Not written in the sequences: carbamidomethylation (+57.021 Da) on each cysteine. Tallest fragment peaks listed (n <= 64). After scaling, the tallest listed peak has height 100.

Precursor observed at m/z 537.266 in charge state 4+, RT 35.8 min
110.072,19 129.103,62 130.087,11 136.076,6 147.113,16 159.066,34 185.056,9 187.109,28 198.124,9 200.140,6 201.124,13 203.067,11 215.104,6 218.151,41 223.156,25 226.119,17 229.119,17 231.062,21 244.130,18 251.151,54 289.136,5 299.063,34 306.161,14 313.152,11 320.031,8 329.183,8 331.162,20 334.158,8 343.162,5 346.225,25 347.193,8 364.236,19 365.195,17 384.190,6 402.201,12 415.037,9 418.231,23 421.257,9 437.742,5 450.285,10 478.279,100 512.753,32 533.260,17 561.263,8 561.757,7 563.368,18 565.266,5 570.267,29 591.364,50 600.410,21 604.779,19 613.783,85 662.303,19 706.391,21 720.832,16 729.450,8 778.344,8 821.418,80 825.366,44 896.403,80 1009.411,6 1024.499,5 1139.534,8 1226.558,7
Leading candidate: HLIGGLDDVSN(+0.98)KAYEDAEAK - high
Mods: deamidation on N11; Monoisotopic mass: 2145.0226 Da; Intensity explained: 85%; Backbone bonds with an ion: 18 of 19; From protein: cGMP-dependent protein kinase 1 (PRKG1, Q13976); Protein's organism: Homo sapiens; Order not fixed by the main ion series: H1-L2
Labelled peaks:
110.072,19 [immonium H] 129.103,62 [y1-H2O] 130.087,11 [y1-NH3] 136.076,6 [immonium Y] 147.113,16 [y1] 159.066,34 [?] 185.056,9 [SN(+0.98)-H2O internal] 187.109,28 [VS internal] 198.124,9 [?] 200.140,6 [y2-H2O] 201.124,13 [y2-NH3] 203.067,11 [SN(+0.98) internal] 215.104,6 [DV internal] 218.151,41 [y2] 223.156,25 [a2] 226.119,17 [?] 229.119,17 [LD internal] 231.062,21 [DD internal] 244.130,18 [N(+0.98)K internal] 251.151,54 [b2] 289.136,5 [?] 299.063,34 [?] 306.161,14 [?] 313.152,11 [SN(+0.98)K-H2O internal] 320.031,8 [?] 329.183,8 [y3-H2O] 331.162,20 [SN(+0.98)K internal] 334.158,8 [?] 343.162,5 [GGLD internal] 346.225,25 [b3-H2O] 347.193,8 [y3] 364.236,19 [b3] 365.195,17 [?] 384.190,6 [?] 402.201,12 [SN(+0.98)KA internal] 415.037,9 [?] 418.231,23 [y4] 421.257,9 [b4] 437.742,5 [?] 450.285,10 [a5] 478.279,100 [b5] 512.753,32 [y9^2] 533.260,17 [y5] 561.263,8 [y10-H2O^2] 561.757,7 [y10-NH3^2] 563.368,18 [a6] 565.266,5 [?] 570.267,29 [y10^2] 591.364,50 [b6] 600.410,21 [?] 604.779,19 [y11-H2O^2] 613.783,85 [y11^2] 662.303,19 [y6] 706.391,21 [b7] 720.832,16 [y13^2] 729.450,8 [?] 778.344,8 [y14^2] 821.418,80 [b8] 825.366,44 [y7] 896.403,80 [y8] 1009.411,6 [?] 1024.499,5 [y9] 1139.534,8 [y10] 1226.558,7 [y11]

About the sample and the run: The sample comes from Homo sapiens. Proteins were subjected to digestion with trypsin. Fragmentation = HCD.